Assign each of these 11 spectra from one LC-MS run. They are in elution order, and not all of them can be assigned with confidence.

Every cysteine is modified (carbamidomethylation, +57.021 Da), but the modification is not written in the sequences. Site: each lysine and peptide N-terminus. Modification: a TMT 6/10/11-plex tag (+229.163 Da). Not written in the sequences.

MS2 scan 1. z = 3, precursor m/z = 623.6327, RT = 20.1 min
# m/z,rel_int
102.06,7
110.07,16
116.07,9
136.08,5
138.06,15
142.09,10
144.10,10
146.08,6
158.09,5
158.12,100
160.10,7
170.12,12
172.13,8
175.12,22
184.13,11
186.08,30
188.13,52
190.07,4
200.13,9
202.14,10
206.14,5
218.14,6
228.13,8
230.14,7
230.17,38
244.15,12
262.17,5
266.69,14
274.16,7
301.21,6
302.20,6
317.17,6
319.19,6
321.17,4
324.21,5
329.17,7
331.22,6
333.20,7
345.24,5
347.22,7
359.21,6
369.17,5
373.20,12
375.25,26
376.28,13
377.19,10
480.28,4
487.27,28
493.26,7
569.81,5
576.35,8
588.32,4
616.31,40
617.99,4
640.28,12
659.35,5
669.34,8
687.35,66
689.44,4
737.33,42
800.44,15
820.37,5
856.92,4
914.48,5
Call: AADEALNAM(ox)PSN(-nh3)GSHR
Reliability: favoured, 70%
Not ruled out: none in contention
Neutral mass: 1867.876 Da
Identified fragments:
y1 +R 175.12
y6 640.28
y7 +P 737.33
y7^2 369.17
b1 +A 301.21
b3 +AD 487.27
b4 +E 616.31
b5 +A 687.35
b6 +L 800.44
b7 +N 914.48
y1-NH3 158.09
y8-CH4SO 820.37
b5-H2O 669.34
a4 588.32
a5 659.35
E immonium 102.06
H immonium 110.07
cleaved tag 230.17

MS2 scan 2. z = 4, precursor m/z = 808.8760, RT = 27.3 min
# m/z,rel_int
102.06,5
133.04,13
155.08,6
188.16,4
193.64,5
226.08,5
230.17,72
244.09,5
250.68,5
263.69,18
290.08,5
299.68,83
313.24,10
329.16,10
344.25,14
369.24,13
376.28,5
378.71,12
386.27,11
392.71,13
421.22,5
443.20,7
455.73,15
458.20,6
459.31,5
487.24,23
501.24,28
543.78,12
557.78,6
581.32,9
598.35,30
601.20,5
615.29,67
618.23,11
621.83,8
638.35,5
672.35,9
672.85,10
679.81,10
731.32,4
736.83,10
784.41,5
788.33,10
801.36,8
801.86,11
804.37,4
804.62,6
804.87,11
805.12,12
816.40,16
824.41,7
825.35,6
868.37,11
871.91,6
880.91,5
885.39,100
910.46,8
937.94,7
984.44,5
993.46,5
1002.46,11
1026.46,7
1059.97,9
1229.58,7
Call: RPDGEGCIDENECQTKPGICEN(-nh3)GR
Reliability: favoured, 70%
Not ruled out: none in contention
Neutral mass: 3231.475 Da
Identified fragments:
y3 +N(-nh3)GR 329.16
y4 +E 458.20
y5 +C 618.23
y6 +I 731.32
y7 +G 788.33
y8 +P 885.39
y8^2 443.20
y9^2 +K 621.83
y10^2 +T 672.35
y12^2 +CQ 816.40
y13^2 +E 880.91
y14^2 +N 937.94
y15^2 +E 1002.46
y16^2 +D 1059.97
b1 +R 386.27
b1^2 193.64
b3 +PD 598.35
b3^2 299.68
b5 +GE 784.41
b5^2 392.71
b6^2 +G 421.22
b7^2 +C 501.24
b8^2 +I 557.78
b9 +D 1229.58
b9^2 615.29
b10^2 +E 679.81
b11^2 +N 736.83
b12^2 +E 801.36
y5-NH3 601.20
y8-NH3 868.37
y13-H2O^2 871.91
y15-H2O^2 993.46
b3-NH3 581.32
b4-NH3 638.35
b6-NH3 824.41
b7-NH3 984.44
p-H2O^4 804.37
p-NH3^4 804.62
internal-PG 155.08
internal-EN-H2O 226.08
internal-EN 244.09
internal-EC 290.08
internal-TK 459.31
E immonium 102.06
C(cam) immonium 133.04
cleaved tag 230.17
y10^2 iso1 672.85
b12^2 iso1 801.86
p-NH3^4 iso1 804.87
p-NH3^4 iso2 805.12

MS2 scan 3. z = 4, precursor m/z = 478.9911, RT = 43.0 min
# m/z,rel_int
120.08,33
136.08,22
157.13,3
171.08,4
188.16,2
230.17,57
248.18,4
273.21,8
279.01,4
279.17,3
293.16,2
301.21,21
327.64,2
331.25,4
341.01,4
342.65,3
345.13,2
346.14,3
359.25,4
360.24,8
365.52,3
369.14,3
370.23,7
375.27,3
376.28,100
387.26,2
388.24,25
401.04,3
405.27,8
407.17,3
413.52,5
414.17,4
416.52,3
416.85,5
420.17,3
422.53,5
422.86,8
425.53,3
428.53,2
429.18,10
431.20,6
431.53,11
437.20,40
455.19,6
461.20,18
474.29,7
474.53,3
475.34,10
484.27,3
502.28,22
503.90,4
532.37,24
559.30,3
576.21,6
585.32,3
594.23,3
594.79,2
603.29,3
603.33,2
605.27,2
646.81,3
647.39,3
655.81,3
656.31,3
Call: ASNTSEVYFDGVK plus a calcium ion in place of two protons (+37.947 Da), site not determined
Reliability: probable, 90%
Not ruled out: none in contention
Protein match: Very long-chain specific acyl-CoA dehydrogenase, mitochondrial (Acadvl, P50544)
Neutral mass: 1911.935 Da
Identified fragments:
y1 +K 376.28
y2 +V 475.34
y3 +G 532.37
y9^2 655.81
b1 +A 301.21
b2 +S 388.24
b3 +N 502.28
b4 +T 603.33
y1-NH3 359.25
y8-H2O^2 603.29
y9-H2O^2 646.81
b2-H2O 370.23
b3-H2O 484.27
b4-H2O 585.32
a1 273.21
a2 360.24
a3 474.29
F immonium 120.08
Y immonium 136.08
cleaved tag 230.17
y9^2 iso1 656.31

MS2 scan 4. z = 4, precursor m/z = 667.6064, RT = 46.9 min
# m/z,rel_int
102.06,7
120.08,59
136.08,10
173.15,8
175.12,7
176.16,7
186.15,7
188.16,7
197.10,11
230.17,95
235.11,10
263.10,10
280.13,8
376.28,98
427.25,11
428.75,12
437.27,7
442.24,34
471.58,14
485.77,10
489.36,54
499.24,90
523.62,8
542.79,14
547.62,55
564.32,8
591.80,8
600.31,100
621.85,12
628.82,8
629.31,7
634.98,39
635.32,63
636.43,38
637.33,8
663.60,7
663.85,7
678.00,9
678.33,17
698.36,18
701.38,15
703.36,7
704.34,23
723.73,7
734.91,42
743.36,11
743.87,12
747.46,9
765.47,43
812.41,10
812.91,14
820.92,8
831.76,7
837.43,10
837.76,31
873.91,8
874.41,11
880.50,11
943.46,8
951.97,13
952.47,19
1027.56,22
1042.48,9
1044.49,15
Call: D(-h2o)GDKNNDGRIDFDEFLK
Reliability: uncertain, 45%
Not ruled out: DGD(-h2o)KNNDGRIDFDEFLK [uncertain, 45%]
Protein match: Troponin C, skeletal muscle (Tnnc2, P20801)
Neutral mass: 2666.396 Da
Identified fragments (best match):
y1 +K 376.28
y2 +L 489.36
y3 +F 636.43
y4 +E 765.47
y5 +D 880.50
y6 +F 1027.56
y10^2 734.91
y14^3 723.73
b3 +D(-h2o)GD 499.24
b4^2 +K 428.75
b5^2 +N 485.77
b6^2 +N 542.79
b7^2 +D 600.31
b8^2 +G 628.82
b9^3 +R 471.58
b11^2 +ID 820.92
b11^3 547.62
b13^2 +FD 951.97
b13^3 634.98
b14^3 +E 678.00
y4-H2O 747.46
b7-NH3^2 591.80
b9-NH3^2 698.36
b11-NH3^2 812.41
b13-NH3^2 943.46
internal-DF-CO 235.11
internal-DF 263.10
internal-DGRI 442.24
internal-DKNN 701.38
E immonium 102.06
F immonium 120.08
cleaved tag 230.17
b13^3 iso1 635.32
b14^3 iso1 678.33
b11-NH3^2 iso1 812.91
b13^2 iso1 952.47

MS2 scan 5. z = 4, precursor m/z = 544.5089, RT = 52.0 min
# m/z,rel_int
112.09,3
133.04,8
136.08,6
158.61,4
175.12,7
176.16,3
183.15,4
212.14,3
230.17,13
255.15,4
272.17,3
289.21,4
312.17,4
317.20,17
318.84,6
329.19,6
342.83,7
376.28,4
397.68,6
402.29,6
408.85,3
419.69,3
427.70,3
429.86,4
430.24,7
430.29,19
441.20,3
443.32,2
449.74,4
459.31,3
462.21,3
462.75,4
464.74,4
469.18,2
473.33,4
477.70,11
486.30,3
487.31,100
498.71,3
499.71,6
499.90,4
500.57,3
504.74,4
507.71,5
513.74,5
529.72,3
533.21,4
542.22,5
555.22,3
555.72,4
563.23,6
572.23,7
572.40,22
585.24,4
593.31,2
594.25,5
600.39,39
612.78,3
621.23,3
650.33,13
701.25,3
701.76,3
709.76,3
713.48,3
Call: SLGLICDECPIGYTGPR + a calcium ion in place of two protons (+37.947 Da) (site open)
Reliability: probable, 90%
Not ruled out: none in contention
Protein match: Laminin subunit alpha-2 (Lama2, Q60675)
Neutral mass: 2174.006 Da
Identified fragments:
y1 +R 175.12
y2 +P 272.17
y3 +G 329.19
y4 +T 430.24
y5 +Y 593.31
y6 +G 650.33
y10^2 594.25
b1 +S 317.20
b2 +L 430.29
b3 +G 487.31
b4 +L 600.39
b5 +I 713.48
y2-NH3 255.15
y3-NH3 312.17
y10-H2O^2 585.24
a1 289.21
a2 402.29
a3 459.31
a4 572.40
R-NH3 immonium 112.09
C(cam) immonium 133.04
Y immonium 136.08
cleaved tag 230.17

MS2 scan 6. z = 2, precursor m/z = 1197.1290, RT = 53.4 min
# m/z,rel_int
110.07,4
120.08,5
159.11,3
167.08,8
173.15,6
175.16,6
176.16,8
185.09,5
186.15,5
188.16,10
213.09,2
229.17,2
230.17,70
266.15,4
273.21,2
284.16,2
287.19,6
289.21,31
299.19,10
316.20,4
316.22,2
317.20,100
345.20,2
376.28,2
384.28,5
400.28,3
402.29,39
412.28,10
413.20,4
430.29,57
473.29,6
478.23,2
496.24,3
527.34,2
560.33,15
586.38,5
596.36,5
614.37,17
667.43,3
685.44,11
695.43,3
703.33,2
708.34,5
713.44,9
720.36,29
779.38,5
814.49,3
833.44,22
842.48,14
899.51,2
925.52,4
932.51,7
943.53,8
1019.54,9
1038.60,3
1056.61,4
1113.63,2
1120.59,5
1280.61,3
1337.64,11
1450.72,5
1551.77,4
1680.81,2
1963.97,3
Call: SLPSVETLGCTSVICSD(-h2o)K
Reliability: probable, 90%
Not ruled out: none in contention
Calculated mass: 2392.2384 Da
Mass error: +2.1 ppm
Neutral mass: 2392.243 Da
Identified fragments:
y1 +K 376.28
y2 +D(-h2o) 473.29
y3 +S 560.33
y4 +C 720.36
y5 +I 833.44
y6 +V 932.51
y7 +S 1019.54
y8 +T 1120.59
y9 +C 1280.61
y10 +G 1337.64
y11 +L 1450.72
y12 +T 1551.77
y13 +E 1680.81
y16 +PSV 1963.97
b1 +S 317.20
b2 +L 430.29
b3 +P 527.34
b4 +S 614.37
b5 +V 713.44
b6 +E 842.48
b7 +T 943.53
b8 +L 1056.61
b9 +G 1113.63
y4-NH3 703.33
b2-H2O 412.28
b4-H2O 596.36
b5-H2O 695.43
b7-H2O 925.52
b8-H2O 1038.60
a1 289.21
a2 402.29
a4 586.38
a5 685.44
a6 814.49
internal-PS-H2O 167.08
internal-PS 185.09
internal-PSV-H2O 266.15
internal-PSV 284.16
internal-PSVE 413.20
cleaved tag 230.17

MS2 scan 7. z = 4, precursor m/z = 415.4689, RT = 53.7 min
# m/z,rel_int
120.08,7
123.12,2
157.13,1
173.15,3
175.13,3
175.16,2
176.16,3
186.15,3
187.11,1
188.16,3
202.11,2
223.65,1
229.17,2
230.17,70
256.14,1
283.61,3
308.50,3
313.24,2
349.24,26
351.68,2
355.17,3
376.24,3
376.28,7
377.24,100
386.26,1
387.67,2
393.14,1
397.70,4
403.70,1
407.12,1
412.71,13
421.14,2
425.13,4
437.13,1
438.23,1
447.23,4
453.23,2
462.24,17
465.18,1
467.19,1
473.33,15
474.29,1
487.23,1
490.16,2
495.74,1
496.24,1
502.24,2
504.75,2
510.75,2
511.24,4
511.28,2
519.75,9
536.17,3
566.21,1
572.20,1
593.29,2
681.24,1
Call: FPFDVPSEPK and a calcium ion in place of two protons (+37.947 Da), position not fixed by the fragments
Reliability: probable, 90%
Not ruled out: none in contention
Protein match: Titin (Ttn, A2ASS6)
Neutral mass: 1657.846 Da
Identified fragments:
y1 +K 376.28
y2 +P 473.33
y5^2 +PSE(ca) 412.71
y6^2 +V 462.24
y7^2 +D 519.75
y8^2 +F 593.29
b1 +F 377.24
b2 +P 474.29
y4-H2O^2 355.17
y5-H2O^2 403.70
y6-H2O^2 453.23
y7-H2O^2 510.75
y7-NH3^2 511.24
a1 349.24
F immonium 120.08
cleaved tag 230.17

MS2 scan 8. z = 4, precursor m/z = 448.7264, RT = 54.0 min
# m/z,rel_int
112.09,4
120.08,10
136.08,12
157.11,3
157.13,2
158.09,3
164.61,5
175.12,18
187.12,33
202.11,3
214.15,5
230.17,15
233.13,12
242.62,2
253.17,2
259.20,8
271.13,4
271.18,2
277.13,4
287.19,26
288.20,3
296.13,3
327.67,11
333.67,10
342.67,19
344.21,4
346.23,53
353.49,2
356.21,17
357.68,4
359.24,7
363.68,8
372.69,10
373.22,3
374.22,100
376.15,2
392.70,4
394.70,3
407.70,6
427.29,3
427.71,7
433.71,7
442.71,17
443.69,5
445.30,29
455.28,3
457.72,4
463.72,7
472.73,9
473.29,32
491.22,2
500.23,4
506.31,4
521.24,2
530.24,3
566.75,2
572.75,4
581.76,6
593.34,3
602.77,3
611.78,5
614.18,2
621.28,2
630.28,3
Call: GSVPYDAELSFALR with a calcium ion in place of two protons (+37.947 Da); the site is not settled
Reliability: probable, 90%
Not ruled out: none in contention
Protein match: Alpha-1-syntrophin (Snta1, Q61234)
Neutral mass: 1790.876 Da
Identified fragments:
y1 +R 175.12
y2 +L 288.20
y3 +A 359.24
y4 +F 506.31
y5 +S 593.34
y8^2 +AE(ca)L 472.73
y9^2 +D 530.24
y10^2 +Y 611.78
b1 +G 287.19
b2 +S 374.22
b3 +V 473.29
y1-H2O 157.11
y1-NH3 158.09
y2-NH3 271.18
y8-H2O^2 463.72
y9-H2O^2 521.24
y10-H2O^2 602.77
b2-H2O 356.21
b3-H2O 455.28
a1 259.20
a2 346.23
a3 445.30
internal-PYD 376.15
internal-PYDAE(ca) 614.18
R-NH3 immonium 112.09
F immonium 120.08
Y immonium 136.08
cleaved tag 230.17

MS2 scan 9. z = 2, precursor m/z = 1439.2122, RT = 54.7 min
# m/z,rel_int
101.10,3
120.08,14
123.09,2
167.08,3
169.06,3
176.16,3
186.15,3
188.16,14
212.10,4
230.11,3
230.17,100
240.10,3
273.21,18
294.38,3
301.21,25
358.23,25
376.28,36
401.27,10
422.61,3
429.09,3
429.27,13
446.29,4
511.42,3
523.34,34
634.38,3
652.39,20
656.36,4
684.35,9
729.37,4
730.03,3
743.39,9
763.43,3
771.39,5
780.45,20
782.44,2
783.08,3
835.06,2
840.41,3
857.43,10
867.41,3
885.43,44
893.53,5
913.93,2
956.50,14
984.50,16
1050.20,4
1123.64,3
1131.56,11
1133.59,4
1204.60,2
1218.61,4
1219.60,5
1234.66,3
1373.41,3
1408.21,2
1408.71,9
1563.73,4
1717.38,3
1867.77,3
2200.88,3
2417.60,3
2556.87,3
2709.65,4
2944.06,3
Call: AGAEGS(-h2o)SNVFSM(ox)FDQTQIQEFK
Reliability: uncertain, 50%
Not ruled out: AGAEGSS(-h2o)NVFSM(ox)FDQTQIQEFK [outside chance, 20%]; AGAE(-h2o)GSSNVFSM(ox)FDQTQIQEFK [outside chance, 15%]
Protein match: Myosin regulatory light chain 11 (Myl11, P97457)
Neutral mass: 2876.410 Da
Identified fragments (best match):
y1 +K 376.28
y2 +F 523.34
y3 +E 652.39
y4 +Q 780.45
y5 +I 893.53
b1 +A 301.21
b2 +G 358.23
b3 +A 429.27
b6 +EGS(-h2o) 684.35
b7 +S 771.39
b8 +N 885.43
b9 +V 984.50
b10 +F 1131.56
b11 +S 1218.61
y3-H2O 634.38
y4-NH3 763.43
b8-H2O 867.41
b14-CH4SO 1563.73
a1 273.21
a3 401.27
a6 656.36
a7 743.39
a8 857.43
a9 956.50
internal-QT-H2O 212.10
internal-QT 230.11
F immonium 120.08
cleaved tag 230.17

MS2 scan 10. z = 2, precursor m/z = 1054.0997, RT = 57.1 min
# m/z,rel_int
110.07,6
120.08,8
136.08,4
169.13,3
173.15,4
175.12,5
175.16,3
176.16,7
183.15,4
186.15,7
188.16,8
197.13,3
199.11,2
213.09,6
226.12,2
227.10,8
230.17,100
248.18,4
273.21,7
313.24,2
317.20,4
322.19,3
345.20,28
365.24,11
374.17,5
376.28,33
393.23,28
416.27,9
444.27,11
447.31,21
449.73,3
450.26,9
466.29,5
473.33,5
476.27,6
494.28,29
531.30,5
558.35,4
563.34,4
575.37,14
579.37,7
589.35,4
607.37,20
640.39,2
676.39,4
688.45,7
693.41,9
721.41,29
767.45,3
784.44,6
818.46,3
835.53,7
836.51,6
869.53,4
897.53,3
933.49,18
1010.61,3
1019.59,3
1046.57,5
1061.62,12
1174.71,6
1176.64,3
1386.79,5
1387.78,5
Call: YTLNPDLPQ(deam)FLQAK
Reliability: probable, 95%
Not ruled out: none in contention
Calculated mass: 2106.1767 Da
Mass error: +3.9 ppm
Protein match: Nebulin (Neb, A0A571BF58)
Neutral mass: 2106.185 Da
Identified fragments:
y1 +K 376.28
y2 +A 447.31
y3 +Q 575.37
y4 +L 688.45
y5 +F 835.53
y7 +PQ(deam) 1061.62
y8 +L 1174.71
y10 +PD 1386.79
b1 +Y 393.23
b2 +T 494.28
b3 +L 607.37
b4 +N 721.41
b5 +P 818.46
b6 +D 933.49
b7 +L 1046.57
y3-NH3 558.35
b2-H2O 476.27
b3-H2O 589.35
a1 365.24
a2 466.29
a3 579.37
a4 693.41
internal-PQ(deam)-CO 199.11
internal-PD 213.09
internal-PQ(deam) 227.10
internal-PQ(deam)F 374.17
F immonium 120.08
Y immonium 136.08
cleaved tag 230.17
y10 iso1 1387.78

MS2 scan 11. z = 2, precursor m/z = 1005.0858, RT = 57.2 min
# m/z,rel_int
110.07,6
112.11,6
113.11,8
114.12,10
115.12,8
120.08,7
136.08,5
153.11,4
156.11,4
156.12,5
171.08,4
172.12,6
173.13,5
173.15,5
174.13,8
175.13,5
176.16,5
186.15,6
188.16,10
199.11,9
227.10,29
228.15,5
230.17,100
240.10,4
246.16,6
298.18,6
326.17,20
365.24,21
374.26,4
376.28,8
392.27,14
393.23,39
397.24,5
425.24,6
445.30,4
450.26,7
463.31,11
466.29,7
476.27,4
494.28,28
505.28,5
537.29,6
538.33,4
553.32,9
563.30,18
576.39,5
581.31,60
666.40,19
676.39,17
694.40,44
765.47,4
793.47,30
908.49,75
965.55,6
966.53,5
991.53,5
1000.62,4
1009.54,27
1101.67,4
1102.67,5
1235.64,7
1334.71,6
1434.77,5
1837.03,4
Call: unidentified
Neutral mass: 2008.157 Da

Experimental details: The biological material was derived from Mus musculus. The sample: strain: C57BL/6 background; material: tibialis anterior muscle; health: mixed: healthy and Duchenne muscular dystrophy models; multiplexed genotypes: wild type, mdx, mdx52 (3 mice each); fraction: IEF fraction 41. Digest: trypsin. The measurements used Q Exactive as the mass spectrometer and HCD for fragmentation.